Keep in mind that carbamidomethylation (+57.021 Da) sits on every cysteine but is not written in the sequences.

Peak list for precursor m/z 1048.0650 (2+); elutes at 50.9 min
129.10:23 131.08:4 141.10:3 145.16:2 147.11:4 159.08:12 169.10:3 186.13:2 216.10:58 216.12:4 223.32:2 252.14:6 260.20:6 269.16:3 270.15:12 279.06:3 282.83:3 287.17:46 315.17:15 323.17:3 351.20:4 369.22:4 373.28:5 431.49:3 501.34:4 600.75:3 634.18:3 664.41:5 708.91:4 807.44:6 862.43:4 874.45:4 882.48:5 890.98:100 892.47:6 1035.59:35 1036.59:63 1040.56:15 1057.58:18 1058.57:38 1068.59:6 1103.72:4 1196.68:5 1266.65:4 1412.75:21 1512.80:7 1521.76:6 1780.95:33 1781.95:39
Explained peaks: y1 +K at 147.11; y2 +L at 260.20; y3 +L at 373.28; y4 +Q at 501.34; y5 +Y at 664.41; y8 +QEF at 1068.59; y9 +K at 1196.68; y11 +SE at 1412.75; y15 at 1780.95; y15²⁺ at 890.98; b2 +SA at 159.08; b3 +G at 216.10; b4 +V at 315.17; y1-H2O at 129.10; y15-NH3²⁺ at 882.48; b13-H2O at 1266.65; a2 at 131.08; a4 at 287.17; internal PA-CO at 141.10; internal PA at 169.10; internal PAT-H2O at 252.14; internal PAT at 270.15; internal VPAT at 369.22; y15 13C at 1781.95
Sequence: SAGVPATVSEKQEFYQLLK, probability 0.99
Calculated monoisotopic mass: 2094.0997 Da | Precursor mass error: +7.5 ppm | Explained intensity: 63% | Backbone bonds with an ion: 11 of 18 | Organism: Homo sapiens | Neutral mass: 2094.115 Da

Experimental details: Sample origin: Homo sapiens. Fragmentation | HCD.